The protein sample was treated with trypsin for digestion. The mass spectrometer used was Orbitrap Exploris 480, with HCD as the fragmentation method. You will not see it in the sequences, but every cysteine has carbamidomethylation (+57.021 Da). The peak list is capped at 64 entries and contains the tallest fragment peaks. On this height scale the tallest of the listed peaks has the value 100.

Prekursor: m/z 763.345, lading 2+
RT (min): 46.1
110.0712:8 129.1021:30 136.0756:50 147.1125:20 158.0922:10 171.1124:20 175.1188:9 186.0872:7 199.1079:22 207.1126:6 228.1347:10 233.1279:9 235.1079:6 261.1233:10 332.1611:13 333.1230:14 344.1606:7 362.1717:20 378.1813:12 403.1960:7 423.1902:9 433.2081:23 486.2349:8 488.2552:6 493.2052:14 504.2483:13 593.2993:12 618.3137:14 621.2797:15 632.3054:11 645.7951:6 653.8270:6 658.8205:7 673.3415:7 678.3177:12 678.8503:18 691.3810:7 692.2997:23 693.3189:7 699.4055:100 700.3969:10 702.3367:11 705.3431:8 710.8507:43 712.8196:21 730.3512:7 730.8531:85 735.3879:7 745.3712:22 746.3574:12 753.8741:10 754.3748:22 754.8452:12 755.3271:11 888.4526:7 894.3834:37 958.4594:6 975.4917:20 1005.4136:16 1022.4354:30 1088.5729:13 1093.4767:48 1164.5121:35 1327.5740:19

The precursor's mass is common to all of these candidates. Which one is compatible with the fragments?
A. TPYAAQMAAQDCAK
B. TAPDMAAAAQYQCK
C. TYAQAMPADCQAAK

Option: A; peptide: TPYAAQMAAQDCAK. A count of matched b and y ions gives 15 for A, 2 for B and 3 for C.

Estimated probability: 0.99
Fragment ions: 136.0756: Y immonium, 1093.4767: y10, 894.3834: y8, 1164.5121: y11, 1022.4354: y9, 129.1021: y1-H2O, 433.2081: b4, 692.2997: y6, 199.1079: b2, 712.8196: y13 2+, 362.1717: b3, 171.1124: a2, 147.1125: y1, 1327.5740: y12, 1005.4136: y9-NH3, 493.2052: y4, 504.2483: b5, 332.1611: int PYA, 378.1813: y3, 632.3054: b6, 261.1233: int PY, 233.1279: int PY-CO, 486.2349: b5-H2O, 344.1606: b3-H2O, 403.1960: int PYAA, 207.1126: int YA-CO, 235.1079: int YA